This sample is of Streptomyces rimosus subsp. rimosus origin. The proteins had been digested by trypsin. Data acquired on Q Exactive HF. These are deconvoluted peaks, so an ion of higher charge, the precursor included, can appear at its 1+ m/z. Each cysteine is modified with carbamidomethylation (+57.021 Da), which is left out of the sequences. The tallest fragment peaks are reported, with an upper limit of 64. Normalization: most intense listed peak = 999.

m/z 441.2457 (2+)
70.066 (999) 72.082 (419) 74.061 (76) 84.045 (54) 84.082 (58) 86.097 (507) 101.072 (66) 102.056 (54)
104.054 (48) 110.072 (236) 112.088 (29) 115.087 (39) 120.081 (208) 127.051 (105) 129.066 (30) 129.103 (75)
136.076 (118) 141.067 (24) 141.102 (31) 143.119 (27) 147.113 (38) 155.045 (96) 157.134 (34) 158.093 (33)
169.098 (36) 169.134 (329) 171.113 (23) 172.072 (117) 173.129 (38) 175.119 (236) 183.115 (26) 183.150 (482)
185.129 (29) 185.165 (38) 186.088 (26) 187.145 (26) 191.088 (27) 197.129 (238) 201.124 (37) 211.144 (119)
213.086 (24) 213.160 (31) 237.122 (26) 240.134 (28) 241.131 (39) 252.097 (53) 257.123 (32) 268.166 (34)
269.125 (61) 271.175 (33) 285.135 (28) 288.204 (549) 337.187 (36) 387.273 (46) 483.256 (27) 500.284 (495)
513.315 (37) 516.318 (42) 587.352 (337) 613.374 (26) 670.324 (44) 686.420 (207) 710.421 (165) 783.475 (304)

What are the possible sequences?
{"GNPIPDLR": 0.99}

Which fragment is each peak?
imm. P: 70.066
imm. L/I: 86.097
imm. R-NH3: 112.088
b2-NH3: 155.045
y1-NH3: 158.093
b2: 172.072
y1: 175.119
int. PI-CO: 183.150
int. PI: 211.144
int. PD: 213.086
a3: 241.131
b3-NH3: 252.097
b3: 269.125
y2-NH3: 271.175
y2: 288.204
y4-NH3: 483.256
y4: 500.284
y5: 613.374
y6: 710.421

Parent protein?
Potassium-transporting ATPase KdpC subunit (kdpC, A0ABY3Z1T3), residues 75 to 82.

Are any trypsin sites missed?
No missed sites.